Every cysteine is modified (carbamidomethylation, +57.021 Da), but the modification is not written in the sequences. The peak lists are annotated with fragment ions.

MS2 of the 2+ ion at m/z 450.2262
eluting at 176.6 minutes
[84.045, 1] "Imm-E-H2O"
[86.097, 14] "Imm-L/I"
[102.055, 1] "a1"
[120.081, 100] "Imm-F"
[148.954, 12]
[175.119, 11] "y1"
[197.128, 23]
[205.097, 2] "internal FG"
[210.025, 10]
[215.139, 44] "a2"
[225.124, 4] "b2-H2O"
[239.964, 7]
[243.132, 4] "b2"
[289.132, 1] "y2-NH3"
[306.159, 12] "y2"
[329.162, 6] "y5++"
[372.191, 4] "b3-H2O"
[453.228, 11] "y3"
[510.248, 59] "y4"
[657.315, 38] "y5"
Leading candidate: ELFGFMR
Match probability: 99%
Alternative assignments: none
PTMs: none
Molecular formula: C42H62N10O10S
Error: +0.8 ppm
Bond coverage: 5 of 6
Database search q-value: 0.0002
Protein match: Phosphogluconate dehydratase (edd, Q88P43)
Order not fixed by the main ion series: E1-L2

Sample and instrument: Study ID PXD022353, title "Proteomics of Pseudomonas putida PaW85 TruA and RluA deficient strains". The sample material stems from Pseudomonas putida KT2440. Sample conditions: strain: PaW85 (KT2440 isogenic); material: whole cells; genotype: wild type; medium: M9 glucose + casamino acids; time: mid-log phase. Proteins were proteolysed with trypsin. The spectra were recorded on LTQ Orbitrap XL.